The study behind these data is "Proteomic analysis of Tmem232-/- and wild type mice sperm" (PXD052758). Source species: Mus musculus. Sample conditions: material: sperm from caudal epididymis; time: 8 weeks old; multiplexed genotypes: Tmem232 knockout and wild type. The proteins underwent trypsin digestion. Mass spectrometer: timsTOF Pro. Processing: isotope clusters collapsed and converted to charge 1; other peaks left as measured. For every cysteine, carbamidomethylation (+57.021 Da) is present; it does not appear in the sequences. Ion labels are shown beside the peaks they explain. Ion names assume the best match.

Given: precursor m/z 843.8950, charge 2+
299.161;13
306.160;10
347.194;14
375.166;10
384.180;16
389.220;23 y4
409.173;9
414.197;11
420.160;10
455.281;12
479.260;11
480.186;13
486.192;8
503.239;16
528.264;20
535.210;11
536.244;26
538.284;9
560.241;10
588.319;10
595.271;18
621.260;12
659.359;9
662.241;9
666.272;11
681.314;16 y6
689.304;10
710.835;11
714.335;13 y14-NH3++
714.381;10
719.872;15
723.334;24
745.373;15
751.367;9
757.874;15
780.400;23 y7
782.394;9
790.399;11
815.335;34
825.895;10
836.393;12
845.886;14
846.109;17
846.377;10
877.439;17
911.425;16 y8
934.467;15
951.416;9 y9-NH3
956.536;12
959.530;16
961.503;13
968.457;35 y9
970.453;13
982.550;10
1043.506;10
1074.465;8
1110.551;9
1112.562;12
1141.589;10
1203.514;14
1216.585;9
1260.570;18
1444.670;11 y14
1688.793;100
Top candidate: ELGQGSFGMVYEGNAK
Assignment confidence: 90%
Molecular formula: C73H111N19O25S
Theoretical neutral mass: 1685.7719 Da
Precursor mass error: +2.1 ppm
Backbone bonds with an ion: 6 of 15
Neutral mass: 1685.775 Da